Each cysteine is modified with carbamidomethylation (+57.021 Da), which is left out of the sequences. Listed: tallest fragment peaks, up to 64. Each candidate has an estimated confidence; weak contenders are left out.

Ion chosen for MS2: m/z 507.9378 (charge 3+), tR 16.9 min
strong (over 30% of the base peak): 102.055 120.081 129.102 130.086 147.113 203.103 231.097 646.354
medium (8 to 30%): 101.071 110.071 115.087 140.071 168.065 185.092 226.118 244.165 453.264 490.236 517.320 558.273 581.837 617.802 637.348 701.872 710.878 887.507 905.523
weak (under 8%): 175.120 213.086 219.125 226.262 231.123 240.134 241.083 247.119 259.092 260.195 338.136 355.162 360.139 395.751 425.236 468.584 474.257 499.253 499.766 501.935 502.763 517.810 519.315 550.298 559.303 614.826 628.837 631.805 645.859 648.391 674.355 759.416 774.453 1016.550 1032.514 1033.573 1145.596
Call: TESERQRN(deam)LFLK (0.50); alternatively TESERQ(deam)RNLFLK (0.35)
Source protein: Phospholipid-transporting ATPase IH (ATP11A, P98196)
Protein's organism: Homo sapiens
Neutral mass: 1520.792 Da
Marked peaks under the best match:
mz,ion
147.113,y1 +K
260.195,y2 +L
646.354,y10 2+
710.878,y11 2+ +E
474.257,y11 3+
231.097,b2 +TE
558.273,b9 2+
631.805,b10 2+ +F
129.102,y1-H2O
130.086,y1-NH3
774.453,y6-NH3
637.348,y10-H2O 2+
701.872,y11-H2O 2+
213.086,b2-H2O
203.103,a2
501.935,precursor-H2O 3+
101.071,immonium Q
102.055,immonium E
120.081,immonium F

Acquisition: Source species: Homo sapiens. Recorded for this sample: material: ancient tooth. Proteins were proteolysed with trypsin. Data acquired on Orbitrap Exploris 480.